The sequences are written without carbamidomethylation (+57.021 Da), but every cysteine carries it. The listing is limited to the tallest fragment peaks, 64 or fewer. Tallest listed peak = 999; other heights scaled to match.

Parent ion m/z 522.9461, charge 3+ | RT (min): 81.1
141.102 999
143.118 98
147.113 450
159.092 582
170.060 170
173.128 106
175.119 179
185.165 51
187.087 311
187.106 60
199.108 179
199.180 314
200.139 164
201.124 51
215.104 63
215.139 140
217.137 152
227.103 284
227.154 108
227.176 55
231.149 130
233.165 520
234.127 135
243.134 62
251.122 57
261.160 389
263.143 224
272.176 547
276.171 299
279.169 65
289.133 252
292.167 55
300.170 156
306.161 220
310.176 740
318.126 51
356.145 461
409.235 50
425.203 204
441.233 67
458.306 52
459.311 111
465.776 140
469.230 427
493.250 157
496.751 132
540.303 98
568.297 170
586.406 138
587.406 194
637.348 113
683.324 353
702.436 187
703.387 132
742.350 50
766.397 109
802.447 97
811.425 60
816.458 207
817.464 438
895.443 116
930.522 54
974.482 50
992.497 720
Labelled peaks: y1 (147.11); immonium W (159.09); a2 (272.18); b4-18^2+ (279.17); y2-18 (292.17); b2 (300.17); y2 (310.18); internal PEE (356.15); y3 (425.20); internal PEEL (469.23); y8^2+ (496.75); internal PEELV (568.30); internal PEELVD (683.32); y6 (766.40); y7 (895.44); y8-18 (974.48); y8 (992.50)
Best hit: LWFKPEELVDYK - near certain, 98%
PTMs: none; Chemical formula: C77H111N15O20; Theoretical neutral mass: 1565.8130 Da; Precursor error: +2.2 ppm; Intensity explained: 40%; Bonds covered: 7 of 11; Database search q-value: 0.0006; Source protein: Nucleoside diphosphate kinase (NME2, A0A9L0SKQ6); Protein positions: 395-406; Measured neutral mass: 1565.816 Da; Order taken from the database: L1-W2, F3-K4, E7-V9

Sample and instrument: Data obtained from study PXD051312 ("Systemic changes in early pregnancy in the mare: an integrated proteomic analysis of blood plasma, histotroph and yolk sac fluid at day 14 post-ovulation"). Species of origin: Equus caballus. The protease used was trypsin. Fragment ions were generated by HCD.